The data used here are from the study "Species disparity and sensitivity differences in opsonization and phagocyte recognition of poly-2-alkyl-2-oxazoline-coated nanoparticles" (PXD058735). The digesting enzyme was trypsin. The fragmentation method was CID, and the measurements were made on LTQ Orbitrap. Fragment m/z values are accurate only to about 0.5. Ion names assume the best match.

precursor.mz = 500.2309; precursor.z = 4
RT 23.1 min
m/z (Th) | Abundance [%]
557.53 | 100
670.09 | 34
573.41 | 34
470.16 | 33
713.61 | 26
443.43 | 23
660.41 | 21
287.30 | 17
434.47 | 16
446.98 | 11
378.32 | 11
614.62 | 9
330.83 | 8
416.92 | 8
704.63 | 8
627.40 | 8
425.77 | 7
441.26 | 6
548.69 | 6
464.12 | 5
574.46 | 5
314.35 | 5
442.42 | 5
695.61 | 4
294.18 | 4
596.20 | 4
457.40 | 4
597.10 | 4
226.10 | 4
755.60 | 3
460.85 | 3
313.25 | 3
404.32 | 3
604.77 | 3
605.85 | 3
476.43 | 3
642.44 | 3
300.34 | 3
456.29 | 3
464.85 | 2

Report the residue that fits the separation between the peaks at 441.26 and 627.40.
The residue matching the gap of 186.14 is tryptophan (W), residue mass 186.08.

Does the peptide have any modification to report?
None.

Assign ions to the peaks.
- 557.53: b8 2+
- 670.09: b10 2+
- 573.41: y4
- 713.61: b11 2+
- 443.43: y7 2+
- 660.41: y5
- 287.30: y4 2+
- 434.47: y7-H2O 2+
- 446.98: b10 3+
- 378.32: b5 2+
- 330.83: y5 2+
- 627.40: b4
- 441.26: b3
- 574.46: y4 isotope
- 294.18: b2
- 476.43: y3
- 642.44: y5-H2O

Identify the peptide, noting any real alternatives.
RHFWQQDDPQSPWDR
Estimated probability: 0.99

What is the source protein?
Apolipoprotein A-I (APOA1, P18648, Sus scrofa), residues 19 to 33 (not unique: other genes encoding it, 3).

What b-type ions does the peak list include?
b2, b3, b4, b5, b8, b10 and b11.

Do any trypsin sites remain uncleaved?
No cut occurred after R1, so the count is 1.